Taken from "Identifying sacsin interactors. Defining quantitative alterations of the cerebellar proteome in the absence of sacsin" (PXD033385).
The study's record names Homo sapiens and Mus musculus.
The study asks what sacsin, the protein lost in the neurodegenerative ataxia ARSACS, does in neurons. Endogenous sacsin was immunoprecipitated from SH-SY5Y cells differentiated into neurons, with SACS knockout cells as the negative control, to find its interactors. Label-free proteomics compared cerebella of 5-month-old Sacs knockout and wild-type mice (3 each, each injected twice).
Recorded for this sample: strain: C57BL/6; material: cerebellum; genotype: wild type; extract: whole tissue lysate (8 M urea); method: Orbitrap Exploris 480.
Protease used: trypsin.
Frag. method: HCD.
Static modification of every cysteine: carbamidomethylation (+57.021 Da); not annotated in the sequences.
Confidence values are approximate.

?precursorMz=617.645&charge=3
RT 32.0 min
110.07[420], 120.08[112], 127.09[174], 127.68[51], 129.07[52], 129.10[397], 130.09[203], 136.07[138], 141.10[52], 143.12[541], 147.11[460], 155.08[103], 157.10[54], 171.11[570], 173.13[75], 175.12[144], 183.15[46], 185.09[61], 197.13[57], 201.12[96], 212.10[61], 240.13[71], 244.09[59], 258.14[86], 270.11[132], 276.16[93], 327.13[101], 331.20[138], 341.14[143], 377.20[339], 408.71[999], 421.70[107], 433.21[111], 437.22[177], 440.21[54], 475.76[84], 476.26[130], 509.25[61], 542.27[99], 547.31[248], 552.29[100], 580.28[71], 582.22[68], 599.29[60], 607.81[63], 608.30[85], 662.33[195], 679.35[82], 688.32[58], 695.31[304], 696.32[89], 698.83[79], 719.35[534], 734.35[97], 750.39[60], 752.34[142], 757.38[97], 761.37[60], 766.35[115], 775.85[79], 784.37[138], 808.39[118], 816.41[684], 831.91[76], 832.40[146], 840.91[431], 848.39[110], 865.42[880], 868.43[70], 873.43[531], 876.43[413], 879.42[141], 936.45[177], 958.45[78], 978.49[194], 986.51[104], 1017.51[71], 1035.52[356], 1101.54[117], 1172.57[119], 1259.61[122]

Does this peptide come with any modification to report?
No modification to report.

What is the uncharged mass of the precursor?
1849.913 Da, obtained as 3 × (m/z − 1.00728).

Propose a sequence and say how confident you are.
VALGNHSADLGPGDAVTEK
Certainty: secure
Lower-ranked matches: none

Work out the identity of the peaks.
110.07: immonium H | 127.09: int. GP-CO | 129.10: y1-H2O | 130.09: y1-NH3 | 143.12: a2 | 147.11: y1 | 155.08: int. GP | 171.11: b2 | 173.13: int. VT-CO | 201.12: int. VT | 212.10: int. GPG | 244.09: int. GDA | 258.14: y2-H2O | 270.11: int. PGD | 276.16: y2 | 327.13: int. GPGD | 341.14: int. PGDA | 377.20: y3 | 408.71: y8^2 | 433.21: b9^2 | 437.22: y9^2 | 440.21: int. PGDAV | 476.26: y4 | 509.25: b11-H2O^2 | 542.27: y11-H2O^2 | 547.31: y5 | 662.33: y6 | 679.35: b7 | 688.32: b15^2 | 698.83: y14^2 | 719.35: y7 | 750.39: b8 | 775.85: y16-NH3^2 | 784.37: y16^2 | 816.41: y8 | 831.91: y17-H2O^2 | 832.40: y17-NH3^2 | 840.91: y17^2 | 848.39: b9-NH3 | 865.42: b9 | 873.43: y9 | 876.43: y18^2 | 978.49: b10 | 986.51: y10 | 1017.51: b11-H2O | 1035.52: b11 | 1101.54: y11 | 1172.57: y12 | 1259.61: y13

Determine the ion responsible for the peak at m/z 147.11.
m/z 147.11 = y1; the last residue (K), charge 1+.